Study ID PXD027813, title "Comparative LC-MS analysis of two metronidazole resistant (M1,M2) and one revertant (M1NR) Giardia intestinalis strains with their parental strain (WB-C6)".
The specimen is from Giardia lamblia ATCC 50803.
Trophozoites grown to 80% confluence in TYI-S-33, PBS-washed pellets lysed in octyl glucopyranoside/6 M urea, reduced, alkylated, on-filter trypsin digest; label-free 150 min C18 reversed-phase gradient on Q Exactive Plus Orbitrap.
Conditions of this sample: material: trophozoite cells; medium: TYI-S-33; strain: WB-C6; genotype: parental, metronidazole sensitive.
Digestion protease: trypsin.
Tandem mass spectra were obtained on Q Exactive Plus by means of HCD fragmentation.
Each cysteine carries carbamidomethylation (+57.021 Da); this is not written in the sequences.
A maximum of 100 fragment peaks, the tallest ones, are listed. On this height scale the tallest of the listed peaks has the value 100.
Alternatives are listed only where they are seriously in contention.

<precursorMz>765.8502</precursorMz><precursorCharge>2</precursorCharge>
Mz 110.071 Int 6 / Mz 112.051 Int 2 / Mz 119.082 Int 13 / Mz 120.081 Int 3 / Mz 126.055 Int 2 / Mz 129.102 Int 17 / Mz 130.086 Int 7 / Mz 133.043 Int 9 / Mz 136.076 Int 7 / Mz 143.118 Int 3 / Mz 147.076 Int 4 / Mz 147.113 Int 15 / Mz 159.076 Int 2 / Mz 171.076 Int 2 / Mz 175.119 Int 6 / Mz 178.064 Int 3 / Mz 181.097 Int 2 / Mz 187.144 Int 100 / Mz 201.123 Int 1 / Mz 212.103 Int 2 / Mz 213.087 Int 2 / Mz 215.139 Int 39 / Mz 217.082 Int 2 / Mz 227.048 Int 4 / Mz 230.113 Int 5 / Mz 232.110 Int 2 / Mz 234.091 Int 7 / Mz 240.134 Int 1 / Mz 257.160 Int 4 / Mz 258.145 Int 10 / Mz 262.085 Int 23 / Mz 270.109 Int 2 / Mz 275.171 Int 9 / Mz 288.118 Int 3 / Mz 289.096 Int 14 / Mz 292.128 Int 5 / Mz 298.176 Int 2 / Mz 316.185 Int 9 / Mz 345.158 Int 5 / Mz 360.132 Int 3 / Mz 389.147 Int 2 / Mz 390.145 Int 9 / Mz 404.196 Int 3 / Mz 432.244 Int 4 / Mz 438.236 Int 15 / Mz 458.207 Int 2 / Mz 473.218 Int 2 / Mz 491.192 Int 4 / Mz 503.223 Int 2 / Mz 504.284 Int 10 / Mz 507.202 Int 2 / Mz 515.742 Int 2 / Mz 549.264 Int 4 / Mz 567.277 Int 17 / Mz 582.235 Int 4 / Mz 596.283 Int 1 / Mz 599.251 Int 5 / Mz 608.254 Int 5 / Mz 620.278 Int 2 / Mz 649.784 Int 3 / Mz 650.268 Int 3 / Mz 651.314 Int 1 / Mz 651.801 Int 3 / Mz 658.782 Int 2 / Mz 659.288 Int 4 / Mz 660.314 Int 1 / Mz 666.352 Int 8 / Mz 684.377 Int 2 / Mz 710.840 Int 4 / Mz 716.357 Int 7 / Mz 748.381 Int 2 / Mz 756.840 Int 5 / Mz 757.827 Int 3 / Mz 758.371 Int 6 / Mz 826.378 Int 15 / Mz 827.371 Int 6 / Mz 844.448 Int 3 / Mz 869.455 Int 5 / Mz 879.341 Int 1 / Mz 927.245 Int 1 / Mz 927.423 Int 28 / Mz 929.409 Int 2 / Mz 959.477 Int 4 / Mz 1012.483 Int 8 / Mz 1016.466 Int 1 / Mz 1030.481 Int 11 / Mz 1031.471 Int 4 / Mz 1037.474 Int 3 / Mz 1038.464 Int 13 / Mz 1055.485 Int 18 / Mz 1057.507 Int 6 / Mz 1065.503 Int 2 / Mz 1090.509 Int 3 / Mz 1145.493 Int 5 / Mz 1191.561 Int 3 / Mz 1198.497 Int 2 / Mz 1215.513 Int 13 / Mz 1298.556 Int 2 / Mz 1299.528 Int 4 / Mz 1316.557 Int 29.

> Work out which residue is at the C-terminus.
K (lysine).

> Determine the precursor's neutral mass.
The expression (m/z − 1.00728) × 2 evaluates to 1529.686 Da.

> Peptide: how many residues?
It has 12 residues.

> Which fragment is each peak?
147.113 y1; 275.171 y2; 438.236 y3; 567.277 y4; 666.352 y5; 826.378 y6; 927.423 y7; 1055.485 y8; 1215.513 y9; 608.254 y9++; 1316.557 y10; 658.782 y10++; 215.139 b2; 316.185 b3; 129.102 y1-H2O; 130.086 y1-NH3; 257.160 y2-H2O; 258.145 y2-NH3; 549.264 y4-H2O; 1037.474 y8-H2O; 1038.464 y8-NH3; 1198.497 y9-NH3; 599.251 y9-H2O++; 1298.556 y10-H2O; 1299.528 y10-NH3; 649.784 y10-H2O++; 650.268 y10-NH3++; 298.176 b3-H2O; 458.207 b4-H2O; 187.144 a2; 756.840 precursor-H2O++; 212.103 int. QT-H2O; 230.113 int. QT; 234.091 int. TC-CO; 262.085 int. TC; 289.096 int. CQ; 292.128 int. YQ; 389.147 int. CVE; 390.145 int. TCQ; 491.192 int. TCQT; 133.043 C(cam) immonium; 136.076 Y immonium

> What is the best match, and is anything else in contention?
1) TITCQTCVEYQK	99%